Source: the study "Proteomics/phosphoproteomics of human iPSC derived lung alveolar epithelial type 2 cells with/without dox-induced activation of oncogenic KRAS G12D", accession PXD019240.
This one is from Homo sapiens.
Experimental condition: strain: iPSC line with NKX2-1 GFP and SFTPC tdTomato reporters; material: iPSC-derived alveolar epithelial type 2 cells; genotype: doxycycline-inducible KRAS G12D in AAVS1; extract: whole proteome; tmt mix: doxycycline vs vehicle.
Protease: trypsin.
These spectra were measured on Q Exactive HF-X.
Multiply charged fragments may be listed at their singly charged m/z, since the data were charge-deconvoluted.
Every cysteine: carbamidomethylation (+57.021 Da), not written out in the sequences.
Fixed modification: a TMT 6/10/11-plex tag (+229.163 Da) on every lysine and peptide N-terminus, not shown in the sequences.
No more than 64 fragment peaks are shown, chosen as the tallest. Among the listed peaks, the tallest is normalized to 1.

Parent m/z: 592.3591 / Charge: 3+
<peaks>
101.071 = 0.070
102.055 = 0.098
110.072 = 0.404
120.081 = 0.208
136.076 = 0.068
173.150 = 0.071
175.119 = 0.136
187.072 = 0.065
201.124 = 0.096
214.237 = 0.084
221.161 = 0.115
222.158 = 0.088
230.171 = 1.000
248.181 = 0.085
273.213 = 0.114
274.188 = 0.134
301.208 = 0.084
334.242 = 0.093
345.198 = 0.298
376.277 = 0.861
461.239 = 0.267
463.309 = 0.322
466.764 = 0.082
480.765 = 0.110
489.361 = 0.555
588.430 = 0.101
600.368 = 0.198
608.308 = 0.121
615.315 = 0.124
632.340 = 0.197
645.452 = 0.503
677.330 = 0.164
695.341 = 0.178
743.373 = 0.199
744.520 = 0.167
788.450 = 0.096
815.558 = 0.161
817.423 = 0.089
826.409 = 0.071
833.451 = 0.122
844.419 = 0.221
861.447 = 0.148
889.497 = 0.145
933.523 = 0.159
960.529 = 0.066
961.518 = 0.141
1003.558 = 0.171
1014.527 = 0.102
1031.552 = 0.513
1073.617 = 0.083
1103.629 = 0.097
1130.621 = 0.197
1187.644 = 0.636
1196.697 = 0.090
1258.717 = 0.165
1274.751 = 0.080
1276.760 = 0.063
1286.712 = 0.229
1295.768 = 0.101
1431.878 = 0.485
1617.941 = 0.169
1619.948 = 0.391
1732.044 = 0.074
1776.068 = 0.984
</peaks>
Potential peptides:
* DMRQTVAVGVIK 99%
PTMs: only the fixed ones; Formula: C72[13C]8H141N19[15N]2O21S; Precursor error: +0.8 ppm; Intensity explained: 51%; Backbone bonds with an ion: 9 of 11; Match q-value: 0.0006; Observed mass: 1774.055 Da
Labelled peaks:
  230.171 cleaved tag
  376.277 y1
  1187.644 b9
  489.361 y2
  1031.552 b7
  645.452 y4
  345.198 b1
  1286.712 b10
  844.419 b5-NH3
  743.373 b4-NH3
  632.340 b3
  1130.621 b8
  1003.558 a7
  744.520 y5
  1258.717 a10
  815.558 y6
  861.447 b5
  615.315 b3-NH3
  833.451 a5
  480.765 b6^2+
  1014.527 b7-NH3
  588.430 y3
  101.071 immonium Q